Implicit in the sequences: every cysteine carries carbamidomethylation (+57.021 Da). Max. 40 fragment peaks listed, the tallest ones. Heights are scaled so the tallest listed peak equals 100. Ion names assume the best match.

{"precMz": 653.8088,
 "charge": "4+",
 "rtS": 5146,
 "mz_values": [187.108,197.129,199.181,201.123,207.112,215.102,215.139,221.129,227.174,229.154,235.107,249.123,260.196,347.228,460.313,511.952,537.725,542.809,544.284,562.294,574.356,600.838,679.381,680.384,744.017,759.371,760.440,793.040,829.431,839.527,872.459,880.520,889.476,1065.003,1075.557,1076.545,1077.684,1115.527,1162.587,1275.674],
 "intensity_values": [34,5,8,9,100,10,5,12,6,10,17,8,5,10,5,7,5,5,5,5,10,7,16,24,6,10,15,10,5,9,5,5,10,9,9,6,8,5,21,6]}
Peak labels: 201.123 = int(LS); 207.112 = a2; 221.129 = int(FT-28); 235.107 = b2; 249.123 = int(FT); 260.196 = y2; 347.228 = y3; 460.313 = y4; 574.356 = y5; 744.017 = y18^3; 760.440 = y6; 793.040 = y19^3; 872.459 = y7-17; 889.476 = y7; 1065.003 = y17^2; 1075.557 = y8; 1115.527 = y18^2; 1162.587 = y9; 1275.674 = y10
Candidates, best first:
#1 SFFTDDDKQDHLSWEWNLSIK with an M+1 precursor (fairly confident, 90%)
Modifications: none
Formula: C119H167N29O38
Calculated monoisotopic mass: 2610.2027 Da
Bond coverage: 12 of 20
Species: Homo sapiens
Neutral mass: 2611.206 Da (M+1 peak)
Residues the ladder does not order: S1-F2, D5-H11, I20-K21

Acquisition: Source species: Homo sapiens. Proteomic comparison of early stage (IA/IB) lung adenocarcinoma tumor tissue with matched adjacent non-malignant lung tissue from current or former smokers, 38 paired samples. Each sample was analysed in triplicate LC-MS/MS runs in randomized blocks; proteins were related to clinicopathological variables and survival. Conditions of this sample: material: lung tissue; clinical group: lung adenocarcinoma tumor; method: nanoLC-MS/MS, Q Exactive Plus, data-dependent, label-free. Cleaved with trypsin. Fragmentation by HCD.